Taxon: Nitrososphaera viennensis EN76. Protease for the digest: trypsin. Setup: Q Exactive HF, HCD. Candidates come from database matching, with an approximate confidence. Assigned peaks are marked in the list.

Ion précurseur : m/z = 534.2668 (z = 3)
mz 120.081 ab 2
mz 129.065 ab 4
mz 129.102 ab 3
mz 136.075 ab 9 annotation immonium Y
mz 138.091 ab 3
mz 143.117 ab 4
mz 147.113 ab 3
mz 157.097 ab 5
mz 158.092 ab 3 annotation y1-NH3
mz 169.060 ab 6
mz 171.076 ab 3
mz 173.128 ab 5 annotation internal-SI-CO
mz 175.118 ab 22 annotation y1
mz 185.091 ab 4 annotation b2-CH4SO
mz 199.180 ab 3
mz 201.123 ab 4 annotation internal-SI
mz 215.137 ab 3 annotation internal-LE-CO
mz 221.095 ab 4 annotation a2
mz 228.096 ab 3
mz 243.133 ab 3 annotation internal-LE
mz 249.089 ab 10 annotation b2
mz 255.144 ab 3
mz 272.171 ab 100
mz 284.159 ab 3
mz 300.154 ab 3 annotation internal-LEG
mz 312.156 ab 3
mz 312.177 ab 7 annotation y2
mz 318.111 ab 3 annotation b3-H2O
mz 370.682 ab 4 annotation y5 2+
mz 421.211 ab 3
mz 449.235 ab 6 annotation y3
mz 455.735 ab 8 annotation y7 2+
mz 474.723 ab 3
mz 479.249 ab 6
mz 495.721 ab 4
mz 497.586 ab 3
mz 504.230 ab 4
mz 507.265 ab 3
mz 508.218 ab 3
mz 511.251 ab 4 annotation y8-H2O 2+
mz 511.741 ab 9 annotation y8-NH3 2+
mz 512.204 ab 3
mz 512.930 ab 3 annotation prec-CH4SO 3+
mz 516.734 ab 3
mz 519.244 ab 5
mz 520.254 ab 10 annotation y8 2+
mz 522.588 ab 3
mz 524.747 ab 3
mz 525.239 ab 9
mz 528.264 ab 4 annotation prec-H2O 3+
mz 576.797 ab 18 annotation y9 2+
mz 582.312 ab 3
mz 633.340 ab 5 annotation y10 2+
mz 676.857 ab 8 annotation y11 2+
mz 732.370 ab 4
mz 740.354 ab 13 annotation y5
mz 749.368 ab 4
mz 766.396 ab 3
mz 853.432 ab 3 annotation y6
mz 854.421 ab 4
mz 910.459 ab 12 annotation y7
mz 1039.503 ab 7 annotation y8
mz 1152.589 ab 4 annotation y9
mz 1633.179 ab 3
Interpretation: M(+15.99)TSILEGIYQHHR, probability 0.99
Modified residues: oxidation on M1 | Molecular formula: C69H109N21O21S | Calculated monoisotopic mass: 1599.7828 Da | Precursor mass error: -2.6 ppm | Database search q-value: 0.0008 | Protein: ABC-1 domain-containing protein (NVIE_027970, A0A060HKN0) | Position in protein: 422-434 | Protein's organism: Nitrososphaera viennensis